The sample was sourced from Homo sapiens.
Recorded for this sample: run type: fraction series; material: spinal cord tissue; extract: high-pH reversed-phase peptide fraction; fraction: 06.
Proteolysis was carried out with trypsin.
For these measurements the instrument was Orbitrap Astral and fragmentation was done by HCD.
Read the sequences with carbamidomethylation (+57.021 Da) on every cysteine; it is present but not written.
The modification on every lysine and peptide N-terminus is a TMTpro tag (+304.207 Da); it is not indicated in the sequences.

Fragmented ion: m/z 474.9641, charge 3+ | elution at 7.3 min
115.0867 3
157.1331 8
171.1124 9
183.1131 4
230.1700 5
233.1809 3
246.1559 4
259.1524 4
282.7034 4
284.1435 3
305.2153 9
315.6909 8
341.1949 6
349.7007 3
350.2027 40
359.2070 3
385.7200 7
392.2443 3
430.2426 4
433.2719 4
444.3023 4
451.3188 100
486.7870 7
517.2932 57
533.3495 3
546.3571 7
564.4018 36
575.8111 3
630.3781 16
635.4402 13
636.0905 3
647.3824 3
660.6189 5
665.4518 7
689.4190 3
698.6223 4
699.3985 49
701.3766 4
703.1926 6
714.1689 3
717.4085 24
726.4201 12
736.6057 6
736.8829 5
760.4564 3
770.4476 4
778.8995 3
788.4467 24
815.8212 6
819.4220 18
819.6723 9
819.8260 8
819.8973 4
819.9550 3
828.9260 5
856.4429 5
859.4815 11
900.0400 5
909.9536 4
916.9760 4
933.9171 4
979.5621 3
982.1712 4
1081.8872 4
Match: PDLSAALK (confidence 0.99)
Mods: only the fixed ones; Elemental formula: C52[13C]14H113N11[15N]4O18; Explained intensity: 54%; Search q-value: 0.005; Source protein: Neurofilament light polypeptide (NEFL, P07196); Position in protein: 252-259; Species: Homo sapiens; Observed mass: 1421.870 Da
Fragment ions: 282.7034 = y2++, 305.2153 = tag ion, 451.3188 = y1, 517.2932 = b2, 564.4018 = y2, 630.3781 = b3, 635.4402 = y3, 699.3985 = b4-H2O, 717.4085 = b4, 788.4467 = b5, 859.4815 = b6